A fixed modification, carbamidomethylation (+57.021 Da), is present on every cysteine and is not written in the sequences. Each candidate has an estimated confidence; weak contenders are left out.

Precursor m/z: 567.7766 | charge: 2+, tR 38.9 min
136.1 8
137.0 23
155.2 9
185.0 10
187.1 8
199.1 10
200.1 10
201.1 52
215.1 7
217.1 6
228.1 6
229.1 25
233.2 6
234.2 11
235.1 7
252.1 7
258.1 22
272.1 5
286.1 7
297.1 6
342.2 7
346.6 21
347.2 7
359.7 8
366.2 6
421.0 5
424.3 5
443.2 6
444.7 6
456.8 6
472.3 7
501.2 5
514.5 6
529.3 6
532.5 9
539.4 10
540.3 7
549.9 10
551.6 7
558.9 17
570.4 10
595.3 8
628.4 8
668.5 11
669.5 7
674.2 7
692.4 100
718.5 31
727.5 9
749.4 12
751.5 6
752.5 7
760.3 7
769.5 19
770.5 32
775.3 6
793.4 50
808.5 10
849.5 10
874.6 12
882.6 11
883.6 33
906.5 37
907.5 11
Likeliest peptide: DLLTPCYSR(+10) [almost certain, 99%]
Mods: a heavy SILAC label on R9 | Chemical formula: C42[13C]6H77N9[15N]4O16S | Calculated mass: 1133.5415 Da | Mass error: -2.5 ppm | Share of listed intensity explained: 41% | Backbone bonds with an ion: 6 of 8 | Protein match: Beta-hexosaminidase subunit beta (HEXB, P07686) | Residues: 304-312 | Precursor neutral mass: 1133.539 Da
Ions assigned: 185.0 (y1), 272.1 (y2), 595.3 (y4), 692.4 (y5), 793.4 (y6), 906.5 (y7), 229.1 (b2), 342.2 (b3), 443.2 (b4), 540.3 (b5), 674.2 (y5-H2O), 775.3 (y6-H2O), 201.1 (a2), 558.9 (parent-H2O++), 136.1 (immonium Y), 907.5 (y7 M+1)

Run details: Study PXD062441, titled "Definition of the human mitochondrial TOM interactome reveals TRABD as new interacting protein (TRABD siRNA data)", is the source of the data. The origin of the sample is Homo sapiens. Sample details: strain: HEK293 Flp-In T-REx; material: whole cell lysate; medium: SILAC DMEM high glucose with 10% dialyzed FBS; time: 72 h after siRNA transfection; silac mix: TRABD siRNA versus non-targeting siRNA. Proteins were subjected to digestion with trypsin. Fragmentation was carried out by HCD, with Orbitrap Ascend as the instrument. The fragment scans are low resolution (about ±0.5 m/z).